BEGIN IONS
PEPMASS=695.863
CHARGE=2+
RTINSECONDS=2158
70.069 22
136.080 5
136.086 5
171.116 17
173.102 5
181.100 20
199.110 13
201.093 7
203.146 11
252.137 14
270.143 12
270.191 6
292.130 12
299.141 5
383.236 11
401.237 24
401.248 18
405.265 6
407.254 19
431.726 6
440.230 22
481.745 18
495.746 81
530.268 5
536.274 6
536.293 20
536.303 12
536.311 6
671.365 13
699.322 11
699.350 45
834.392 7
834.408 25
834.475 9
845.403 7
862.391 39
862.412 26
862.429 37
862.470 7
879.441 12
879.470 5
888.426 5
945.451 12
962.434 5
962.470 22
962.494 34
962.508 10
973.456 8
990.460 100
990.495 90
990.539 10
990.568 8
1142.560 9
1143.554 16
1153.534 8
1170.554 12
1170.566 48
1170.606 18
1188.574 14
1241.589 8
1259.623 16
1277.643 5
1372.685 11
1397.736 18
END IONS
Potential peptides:
* RLHEYYQPTAL (confidence 99%)
Calculated mass: 1389.7041 Da | Bonds covered: 8 of 10 | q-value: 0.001
Fragment matches:
401.237 y4
270.191 b2
407.254 b3
536.293 b4
699.350 b5
862.429 b6
990.495 b7
495.746 b7^2
1188.574 b9
1259.623 b10
383.236 y4-H2O
845.403 b6-NH3
973.456 b7-NH3
1170.566 b9-H2O
1241.589 b10-H2O
671.365 a5
252.137 int. PTA-H2O
270.143 int. PTA

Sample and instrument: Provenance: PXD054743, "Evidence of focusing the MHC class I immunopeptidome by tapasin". The analysed material came from Homo sapiens. Recorded for this sample: strain: LCL 721.220; material: B-lymphoblast cell line; genotype: HLA-B*44:05 with tapasin; extract: MHC class I immunoaffinity purified peptides, acid eluted; fraction: 6. No protease step here; the peptides were measured undigested. MS/MS acquired on TripleTOF 5600.